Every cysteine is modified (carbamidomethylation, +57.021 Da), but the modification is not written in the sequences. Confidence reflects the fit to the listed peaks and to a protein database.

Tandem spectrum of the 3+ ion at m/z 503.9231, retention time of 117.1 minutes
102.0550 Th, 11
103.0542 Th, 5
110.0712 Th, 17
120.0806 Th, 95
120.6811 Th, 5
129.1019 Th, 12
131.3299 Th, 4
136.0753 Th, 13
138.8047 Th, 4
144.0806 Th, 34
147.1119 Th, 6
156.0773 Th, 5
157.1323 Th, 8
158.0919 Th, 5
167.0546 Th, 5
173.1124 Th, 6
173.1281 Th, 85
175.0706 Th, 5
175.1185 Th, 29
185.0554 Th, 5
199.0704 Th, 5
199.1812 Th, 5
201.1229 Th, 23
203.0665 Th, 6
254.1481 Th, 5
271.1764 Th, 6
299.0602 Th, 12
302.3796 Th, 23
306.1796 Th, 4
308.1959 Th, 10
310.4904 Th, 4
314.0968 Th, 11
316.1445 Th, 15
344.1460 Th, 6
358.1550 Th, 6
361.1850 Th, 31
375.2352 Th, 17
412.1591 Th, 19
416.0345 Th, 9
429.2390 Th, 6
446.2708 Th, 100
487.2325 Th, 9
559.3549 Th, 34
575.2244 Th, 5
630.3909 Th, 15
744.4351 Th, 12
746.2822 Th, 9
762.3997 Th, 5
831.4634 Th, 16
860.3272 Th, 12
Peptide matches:
1) SIDSEFSNAIASIR (near certain, 99%)
Modifications: none; Formula: C64H104N18O24; Calculated mass: 1508.7471 Da; Precursor error: +0.3 ppm; Explained intensity: 60%; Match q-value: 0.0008; Neutral mass: 1508.747 Da; Residues the ladder does not order: S1-I2, D3-F6, S12-I13
Matched peaks: 446.2708 (y4) | 120.0806 (imm. F) | 173.1281 (a2) | 559.3549 (y5) | 175.1185 (y1) | 201.1229 (b2) | 375.2352 (y3) | 831.4634 (y8) | 630.3909 (y6) | 316.1445 (int(IDS)) | 744.4351 (y7) | 102.0550 (imm. E) | 271.1764 (y2-NH3) | 203.0665 (int(DS)) | 158.0919 (y1-NH3) | 185.0554 (int(DS-H2O)) | 175.0706 (int(DS-CO))

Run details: The study's record names Mus musculus and Rattus norvegicus. Conditions of this sample: material: brain membrane fraction; treatment: none (input membranes); method: Q Exactive HF-X, HCD top25. Protease for the digest: trypsin. Fragmentation = HCD.